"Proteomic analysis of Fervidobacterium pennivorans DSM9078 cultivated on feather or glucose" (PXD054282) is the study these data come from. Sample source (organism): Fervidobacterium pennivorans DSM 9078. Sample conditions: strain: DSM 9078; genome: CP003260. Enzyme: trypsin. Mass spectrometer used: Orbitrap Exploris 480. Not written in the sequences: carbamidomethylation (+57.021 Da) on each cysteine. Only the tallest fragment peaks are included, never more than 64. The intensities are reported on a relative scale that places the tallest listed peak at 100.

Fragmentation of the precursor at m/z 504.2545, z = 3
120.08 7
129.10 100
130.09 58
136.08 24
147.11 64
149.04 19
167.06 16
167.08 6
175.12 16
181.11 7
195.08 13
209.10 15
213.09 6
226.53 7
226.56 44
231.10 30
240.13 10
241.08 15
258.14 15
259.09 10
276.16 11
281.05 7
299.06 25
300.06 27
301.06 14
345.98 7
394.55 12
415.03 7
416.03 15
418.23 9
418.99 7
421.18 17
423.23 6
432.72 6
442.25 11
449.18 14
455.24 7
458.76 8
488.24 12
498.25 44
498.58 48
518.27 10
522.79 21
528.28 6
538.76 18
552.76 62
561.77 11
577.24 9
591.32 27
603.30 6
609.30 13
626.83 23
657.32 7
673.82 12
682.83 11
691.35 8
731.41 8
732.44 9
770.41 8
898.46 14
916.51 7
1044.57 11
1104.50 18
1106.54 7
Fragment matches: y1 +K (147.11); y2 +E (276.16); y7 (916.51); y7 2+ (458.76); y8 +Q (1044.57); y8 2+ (522.79); y9 2+ +H (591.32); y9 3+ (394.55); y10 2+ +A (626.83); y10 3+ (418.23); y11 2+ +E (691.35); b2 +EE (259.09); b7 2+ (432.72); b9 2+ +EE (561.77); b11 2+ +IE (682.83); y1-H2O (129.10); y1-NH3 (130.09); y2-H2O (258.14); b2-H2O (241.08); b4-H2O (449.18); b5-H2O (577.24); b8-H2O 2+ (488.24); b9-H2O (1104.50); b9-H2O 2+ (552.76); b10-H2O 2+ (609.30); b11-H2O 2+ (673.82); a2 (231.10); prec-H2O 3+ (498.25); prec-NH3 3+ (498.58); internal-AH-CO (181.11); internal-AH (209.10); internal-IREE (528.28)
Best hit: EEAHQIREEIEK
Confidence: firm
Other contenders: -
Modifications: none
Formula: C63H103N19O24
Mass error: -0.4 ppm
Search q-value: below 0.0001
From protein: Ribonuclease Y (rny, H9UDW2)
Location: 68-79
Species: Fervidobacterium pennivorans
Measured neutral mass: 1509.742 Da